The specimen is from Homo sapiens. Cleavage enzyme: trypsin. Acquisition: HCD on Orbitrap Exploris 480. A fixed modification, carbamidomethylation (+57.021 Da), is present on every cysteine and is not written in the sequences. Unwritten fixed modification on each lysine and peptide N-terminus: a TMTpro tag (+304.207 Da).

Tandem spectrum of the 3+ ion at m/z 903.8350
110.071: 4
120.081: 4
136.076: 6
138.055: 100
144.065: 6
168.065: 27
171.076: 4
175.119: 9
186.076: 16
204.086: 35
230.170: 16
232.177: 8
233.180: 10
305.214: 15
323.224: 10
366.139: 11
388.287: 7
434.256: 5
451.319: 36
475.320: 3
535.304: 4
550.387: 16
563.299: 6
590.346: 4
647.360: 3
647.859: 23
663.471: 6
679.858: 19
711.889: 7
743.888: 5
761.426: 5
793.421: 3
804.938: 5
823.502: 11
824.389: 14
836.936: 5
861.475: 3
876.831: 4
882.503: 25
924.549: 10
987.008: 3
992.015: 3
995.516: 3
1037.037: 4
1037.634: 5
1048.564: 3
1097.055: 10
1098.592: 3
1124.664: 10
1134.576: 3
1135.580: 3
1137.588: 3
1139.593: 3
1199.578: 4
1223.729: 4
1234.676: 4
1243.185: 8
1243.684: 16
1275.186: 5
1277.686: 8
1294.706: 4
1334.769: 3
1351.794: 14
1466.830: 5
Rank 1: EEM[Oxidation]TKN[Deamidated]QVSLTCLVK - 0.98
Formula: C98[13C]21H204N22[15N]6O37S2
Mass error: -2.9 ppm
Matched intensity: 35%
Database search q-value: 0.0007
Precursor neutral mass: 2708.483 Da
Peak identities: 451.319 y1 +K, 550.387 y2 +V, 663.471 y3 +L, 823.502 y4 +C, 924.549 y5 +T, 1037.634 y6 +L, 1124.664 y7 +S, 1223.729 y8 +V, 1351.794 y9 +Q, 1466.830 y10 +N[Deamidated], 434.256 b1 +E, 563.299 b2 +E, 1243.684 b5 +M[Oxidation]TK, 679.858 b6(2+) +N[Deamidated], 743.888 b7(2+) +Q, 793.421 b8(2+) +V, 836.936 b9(2+) +S, 1334.769 y9-NH3, 1294.706 b6-CH4SO, 535.304 a2, 882.503 p-CH4SO(3+), 305.214 whole tag